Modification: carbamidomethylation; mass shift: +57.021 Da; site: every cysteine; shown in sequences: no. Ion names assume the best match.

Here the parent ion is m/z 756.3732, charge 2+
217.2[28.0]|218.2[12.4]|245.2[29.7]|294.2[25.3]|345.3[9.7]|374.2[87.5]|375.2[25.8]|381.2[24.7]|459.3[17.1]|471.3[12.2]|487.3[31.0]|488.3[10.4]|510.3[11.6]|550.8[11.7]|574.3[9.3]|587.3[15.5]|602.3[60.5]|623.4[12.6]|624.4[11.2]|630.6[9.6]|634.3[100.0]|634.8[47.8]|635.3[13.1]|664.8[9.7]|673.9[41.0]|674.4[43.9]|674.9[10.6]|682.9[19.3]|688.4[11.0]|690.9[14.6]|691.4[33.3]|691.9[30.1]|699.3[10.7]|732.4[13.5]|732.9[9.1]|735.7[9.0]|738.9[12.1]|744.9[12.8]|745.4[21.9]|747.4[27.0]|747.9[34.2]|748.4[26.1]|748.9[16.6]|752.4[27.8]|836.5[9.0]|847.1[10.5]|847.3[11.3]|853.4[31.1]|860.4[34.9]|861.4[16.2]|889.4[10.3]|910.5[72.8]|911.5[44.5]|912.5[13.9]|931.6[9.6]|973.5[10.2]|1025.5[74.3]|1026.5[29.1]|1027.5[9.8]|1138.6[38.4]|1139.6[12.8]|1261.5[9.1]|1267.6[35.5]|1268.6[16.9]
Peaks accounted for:
y2 294.2
y3 381.2
y5 623.4
y6 752.4
y7 853.4
y8 910.5
y9 1025.5
y10 1138.6
y11 1267.6
y11++ 634.3
y12++ 690.9
b2 245.2
b3 374.2
b4 487.3
b5 602.3
b8 889.4
b12++ 673.9
a2 217.2
a4 459.3
a5 574.3
a7 732.4
precursor-H2O++ 747.4
b3 isotope 375.2
b4 isotope 488.3
y8 isotope 911.5
y9 isotope 1026.5
y10 isotope 1139.6
y11 isotope 1268.6
Candidates:
1. MLELDGTENKSKF [50%]
2. MIELDGTENKSKF [50%]
I/L variants: identical fragment masses.
Precursor neutral mass: 1510.732 Da

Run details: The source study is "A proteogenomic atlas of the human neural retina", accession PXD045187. Derived from Homo sapiens. Sample conditions: material: neural retina; clinical group: healthy (no visual impairment). Peptides were generated by digestion with chymotrypsin. Instrument: timsTOF Pro 2. Fragment m/z values are accurate only to about 0.5.